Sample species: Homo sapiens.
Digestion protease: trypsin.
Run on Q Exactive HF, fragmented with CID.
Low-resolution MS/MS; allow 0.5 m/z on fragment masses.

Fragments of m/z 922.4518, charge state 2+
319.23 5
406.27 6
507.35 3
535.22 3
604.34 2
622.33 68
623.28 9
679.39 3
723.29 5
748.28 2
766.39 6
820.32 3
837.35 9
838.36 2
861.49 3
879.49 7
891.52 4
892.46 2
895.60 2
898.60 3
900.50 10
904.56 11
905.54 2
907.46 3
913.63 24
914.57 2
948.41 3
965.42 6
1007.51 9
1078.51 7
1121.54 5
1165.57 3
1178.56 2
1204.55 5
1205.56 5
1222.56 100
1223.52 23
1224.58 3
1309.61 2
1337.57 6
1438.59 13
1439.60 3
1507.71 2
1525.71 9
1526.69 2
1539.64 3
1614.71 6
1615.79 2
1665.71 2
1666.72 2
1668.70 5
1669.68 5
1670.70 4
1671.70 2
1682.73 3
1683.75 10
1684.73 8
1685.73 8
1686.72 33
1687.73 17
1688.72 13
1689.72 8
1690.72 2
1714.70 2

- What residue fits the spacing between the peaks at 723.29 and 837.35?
  For a gap of 114.06, the match is asparagine (N), with residue mass 114.04.

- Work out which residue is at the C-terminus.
  Residue: arginine (R).

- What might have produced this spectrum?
  (tmtpro)-TTDGSLQNTSSEGSR
Confidence: 99%

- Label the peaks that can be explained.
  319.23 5 y(3)
406.27 6 b(1)
507.35 3 b(2)
535.22 3 y(5)
604.34 2 none
622.33 68 b(3) or y(6)
623.28 9 none
679.39 3 b(4)
723.29 5 y(7)
748.28 2 b(5)-H2O
766.39 6 b(5)
820.32 3 y(8)-NH3
837.35 9 y(8)
838.36 2 y(8)+i
861.49 3 b(6)-H2O
879.49 7 b(6)
891.52 4 none
892.46 2 none
895.60 2 none
898.60 3 none
900.50 10 none
904.56 11 none
905.54 2 none
907.46 3 none
913.63 24 precursor-H2O(2+)
914.57 2 none
948.41 3 y(9)-NH3
965.42 6 y(9)
1007.51 9 b(7)
1078.51 7 y(10)
1121.54 5 b(8)
1165.57 3 y(11)
1178.56 2 none
1204.55 5 none
1205.56 5 none
1222.56 100 y(12)
1223.52 23 y(12)+i
1224.58 3 none
1309.61 2 b(10)
1337.57 6 y(13)
1438.59 13 y(14)
1439.60 3 y(14)+i
1507.71 2 b(12)-H2O
1525.71 9 b(12)
1526.69 2 b(12)+i
1539.64 3 none
1614.71 6 none
1615.79 2 none
1665.71 2 none
1666.72 2 none
1668.70 5 none
1669.68 5 none
1670.70 4 none
1671.70 2 none
1682.73 3 none
1683.75 10 none
1684.73 8 none
1685.73 8 none
1686.72 33 none
1687.73 17 none
1688.72 13 none
1689.72 8 none
1690.72 2 none
1714.70 2 none

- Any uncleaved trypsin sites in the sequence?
  No, none.

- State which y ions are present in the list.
  y3, y5, y7, y8, y9, y10, y11, y12, y13 and y14.

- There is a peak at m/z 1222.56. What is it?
  mz=1222.56; ion=y(12); description=the last 12 residues (GSLQNTSSEGSR), charge 1+